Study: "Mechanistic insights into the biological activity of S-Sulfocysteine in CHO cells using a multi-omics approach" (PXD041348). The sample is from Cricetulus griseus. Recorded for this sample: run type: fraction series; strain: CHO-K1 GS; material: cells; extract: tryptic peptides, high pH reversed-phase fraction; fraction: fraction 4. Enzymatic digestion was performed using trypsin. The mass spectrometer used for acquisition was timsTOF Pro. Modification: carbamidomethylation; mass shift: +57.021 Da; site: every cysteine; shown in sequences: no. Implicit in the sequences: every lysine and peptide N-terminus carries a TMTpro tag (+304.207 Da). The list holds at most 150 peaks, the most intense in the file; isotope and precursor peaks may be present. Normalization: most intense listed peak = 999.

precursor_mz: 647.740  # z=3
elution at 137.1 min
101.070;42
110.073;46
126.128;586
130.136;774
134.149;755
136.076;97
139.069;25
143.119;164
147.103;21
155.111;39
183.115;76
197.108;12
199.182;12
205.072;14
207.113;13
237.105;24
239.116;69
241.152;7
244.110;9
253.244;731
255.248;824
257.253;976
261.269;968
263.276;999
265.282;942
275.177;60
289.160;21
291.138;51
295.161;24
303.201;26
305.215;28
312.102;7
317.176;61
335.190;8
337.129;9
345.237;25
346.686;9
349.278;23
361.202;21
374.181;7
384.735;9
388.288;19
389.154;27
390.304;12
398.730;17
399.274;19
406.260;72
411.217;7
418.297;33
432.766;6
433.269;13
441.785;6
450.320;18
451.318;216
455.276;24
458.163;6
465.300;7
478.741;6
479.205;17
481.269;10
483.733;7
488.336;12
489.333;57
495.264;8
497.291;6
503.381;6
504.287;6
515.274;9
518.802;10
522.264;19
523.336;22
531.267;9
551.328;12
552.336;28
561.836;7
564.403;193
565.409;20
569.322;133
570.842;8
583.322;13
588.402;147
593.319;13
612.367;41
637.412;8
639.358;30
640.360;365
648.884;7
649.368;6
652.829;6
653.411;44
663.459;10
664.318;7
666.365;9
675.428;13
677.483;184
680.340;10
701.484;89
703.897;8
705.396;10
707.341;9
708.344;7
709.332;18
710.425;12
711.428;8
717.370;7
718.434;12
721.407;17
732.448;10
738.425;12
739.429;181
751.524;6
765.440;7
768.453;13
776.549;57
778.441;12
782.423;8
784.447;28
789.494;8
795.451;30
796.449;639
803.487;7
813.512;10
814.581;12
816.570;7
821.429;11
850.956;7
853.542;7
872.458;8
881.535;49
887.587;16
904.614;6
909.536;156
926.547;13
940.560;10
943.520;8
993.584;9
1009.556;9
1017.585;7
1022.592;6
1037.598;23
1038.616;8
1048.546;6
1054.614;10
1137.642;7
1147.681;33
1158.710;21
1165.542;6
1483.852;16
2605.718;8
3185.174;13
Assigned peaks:
  451.32 y1
  564.40 y2
  677.48 y3
  776.55 y4
  904.61 y5
  406.26 b1
  569.32 b2
  640.36 b3
  739.43 b4
  796.45 b5
  909.54 b6
  1037.60 b7
  887.59 y5-NH3
  778.44 b5-H2O
  612.37 a3
  711.43 a4
  768.45 a5
  881.54 a6
  101.07 immonium Q
  136.08 immonium Y
  305.22 whole tag
  126.13 reporter ion
  130.14 reporter ion
  134.15 reporter ion
  565.41 y2 isotope
Hits:
  TYAVGIQQVLLK (confidence 99%)
Calculated monoisotopic mass: 1940.1956 Da | Bond coverage: 11 of 11 | Source protein: Importin-8 isoform X7 (Ipo8, A0A9J7GLU1) | Taxon: Cricetulus griseus | Precursor neutral mass: 1940.198 Da